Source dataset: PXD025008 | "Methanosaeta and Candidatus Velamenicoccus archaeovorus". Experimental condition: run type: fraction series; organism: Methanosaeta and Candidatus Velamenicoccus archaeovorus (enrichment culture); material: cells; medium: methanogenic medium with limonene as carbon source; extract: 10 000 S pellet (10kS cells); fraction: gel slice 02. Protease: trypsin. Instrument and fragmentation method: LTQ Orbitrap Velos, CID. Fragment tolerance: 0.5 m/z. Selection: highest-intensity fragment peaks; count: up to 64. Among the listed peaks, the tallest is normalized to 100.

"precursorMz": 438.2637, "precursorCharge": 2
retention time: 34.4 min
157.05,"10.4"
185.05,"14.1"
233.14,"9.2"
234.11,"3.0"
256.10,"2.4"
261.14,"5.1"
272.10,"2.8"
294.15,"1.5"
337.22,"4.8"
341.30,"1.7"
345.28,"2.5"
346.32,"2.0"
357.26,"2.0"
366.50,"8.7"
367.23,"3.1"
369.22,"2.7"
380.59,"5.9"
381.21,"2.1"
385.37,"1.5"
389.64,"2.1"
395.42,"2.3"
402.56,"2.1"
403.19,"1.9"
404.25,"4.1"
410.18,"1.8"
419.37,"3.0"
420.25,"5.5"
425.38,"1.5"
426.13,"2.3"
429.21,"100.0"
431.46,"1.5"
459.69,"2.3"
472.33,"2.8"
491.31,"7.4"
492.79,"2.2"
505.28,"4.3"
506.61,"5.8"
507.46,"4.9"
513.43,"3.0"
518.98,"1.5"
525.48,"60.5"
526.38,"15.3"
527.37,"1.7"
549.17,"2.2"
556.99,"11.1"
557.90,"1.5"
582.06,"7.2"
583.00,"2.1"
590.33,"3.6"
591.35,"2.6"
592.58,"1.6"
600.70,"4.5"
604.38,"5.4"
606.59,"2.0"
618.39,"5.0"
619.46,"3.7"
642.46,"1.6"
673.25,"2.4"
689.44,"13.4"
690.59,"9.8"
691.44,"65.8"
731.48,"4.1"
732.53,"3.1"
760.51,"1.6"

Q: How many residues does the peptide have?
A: Residues: 9.

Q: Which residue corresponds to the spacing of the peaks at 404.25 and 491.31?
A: The gap comes to 87.06. The residue that fits is serine (S), residue mass 87.03.

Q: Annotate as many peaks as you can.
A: {"y(2)": 234.11, "y(4)": 404.25, "y(5)": 491.31, "y(6)": 604.38, "y(7)": 691.44, "b(2)": 185.05, "b(3)": 272.10, "b(5)": 472.33, "b(4)-H2O": 367.23, "a(2)": 157.05, "a(4)": 357.26, "precursor-H2O++": 429.21}

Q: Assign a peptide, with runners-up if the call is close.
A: ALSLSGISK
Posterior probability: 99%

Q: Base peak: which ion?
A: For m/z 429.21, the assignment is precursor-H2O++: the whole peptide after loss of water.

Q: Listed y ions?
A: y2, y4, y5, y6 and y7.